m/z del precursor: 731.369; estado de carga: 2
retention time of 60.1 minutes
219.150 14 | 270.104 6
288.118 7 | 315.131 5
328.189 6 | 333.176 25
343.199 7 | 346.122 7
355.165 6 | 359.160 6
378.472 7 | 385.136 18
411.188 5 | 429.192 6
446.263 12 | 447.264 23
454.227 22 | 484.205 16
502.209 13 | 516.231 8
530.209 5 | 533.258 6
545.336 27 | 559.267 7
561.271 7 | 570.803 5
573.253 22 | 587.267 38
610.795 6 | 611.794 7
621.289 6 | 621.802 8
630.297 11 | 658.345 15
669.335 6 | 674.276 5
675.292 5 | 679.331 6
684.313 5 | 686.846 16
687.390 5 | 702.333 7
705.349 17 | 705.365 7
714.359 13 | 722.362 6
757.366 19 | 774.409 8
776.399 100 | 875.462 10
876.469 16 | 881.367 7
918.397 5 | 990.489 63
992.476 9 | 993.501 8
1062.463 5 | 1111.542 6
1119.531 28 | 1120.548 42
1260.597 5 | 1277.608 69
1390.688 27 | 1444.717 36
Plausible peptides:
1. ALGTEDVAC[+57.0215]VIDAK (99%)
PTMs: carbamidomethylation on C9
Calculated mass: 1460.7181 Da
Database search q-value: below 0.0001
From protein: GTP cyclohydrolase 1 (folE, A5FHM7)
Residues: 166-179
Matched peaks:
y3 333.18
y4 446.26
y5 545.34
y6 705.37
y7 776.40
y8 875.46
y9 990.49
y10 1119.53
y11^2+ 610.80
y12 1277.61
y13 1390.69
b4 343.20
b6 587.27
b8 757.37
y12-17 1260.60
y12-18^2+ 630.30
y13-18^2+ 686.85
b5-18 454.23
b11-18 1111.54
parent-18^2+ 722.36
int GTE 288.12
int VID 328.19
int TED 346.12

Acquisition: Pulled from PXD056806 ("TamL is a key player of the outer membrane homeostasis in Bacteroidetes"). Sampled organism(s): Flavobacterium johnsoniae. Recorded for this sample: medium: CYE medium. The protein sample was treated with trypsin for digestion. Acquired on timsTOF Pro.